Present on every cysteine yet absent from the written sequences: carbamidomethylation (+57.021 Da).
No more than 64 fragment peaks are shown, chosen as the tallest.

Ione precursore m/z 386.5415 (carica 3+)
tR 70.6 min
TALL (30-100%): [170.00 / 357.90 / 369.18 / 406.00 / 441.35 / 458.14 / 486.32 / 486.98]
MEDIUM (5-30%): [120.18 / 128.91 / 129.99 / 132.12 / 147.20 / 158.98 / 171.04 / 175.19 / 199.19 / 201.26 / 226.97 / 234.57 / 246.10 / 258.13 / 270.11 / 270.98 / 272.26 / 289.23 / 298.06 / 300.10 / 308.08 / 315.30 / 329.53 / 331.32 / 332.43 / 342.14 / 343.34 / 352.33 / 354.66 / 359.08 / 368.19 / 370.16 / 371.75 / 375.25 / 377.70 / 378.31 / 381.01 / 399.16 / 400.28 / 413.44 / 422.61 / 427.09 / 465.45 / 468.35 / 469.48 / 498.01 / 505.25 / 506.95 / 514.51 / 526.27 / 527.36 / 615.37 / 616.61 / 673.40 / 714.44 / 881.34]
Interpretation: WGAEVFHALK, firm, 99%
Modifications: none | Calculated mass: 1156.6029 Da | Precursor mass error: -0.2 ppm | Bonds covered: 8 of 9 | Protein: Enolase (eno, Q1D401) | Position in protein: 181-190 | Organism: Myxococcus xanthus
Identified fragments: y1 = 147.20; y3 = 331.32; y4 = 468.35; y5 = 615.37; y5^2 = 308.08; y6 = 714.44; y6^2 = 357.90; y7^2 = 422.61; y8^2 = 458.14; y9^2 = 486.32; b3 = 315.30; b5^2 = 272.26; immonium F = 120.18; y4 isotope = 469.48

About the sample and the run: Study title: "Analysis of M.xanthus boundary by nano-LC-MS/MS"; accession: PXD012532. The biological source of the sample is Myxococcus xanthus DK 1622. Proteomics of Myxococcus xanthus colony boundaries formed between wild-type DK1622 and the incompatible immunity mutant ΔMXAN_0049 on agar plates. Cells from the boundary zone are compared with cells from non-boundary interaction zones (DK1622 against DK1622 and ΔMXAN_0049 against ΔMXAN_0049), with three biological replicates each. Conditions of this sample: strain: DK1622; material: colony cells from interaction zone; medium: CTT agar (1.5%); pairing: wild type with wild type (non-boundary); genotype: wild type. The protease used was trypsin. Instrument: LTQ Orbitrap Velos, CID. The fragment scans are low resolution (about ±0.5 m/z).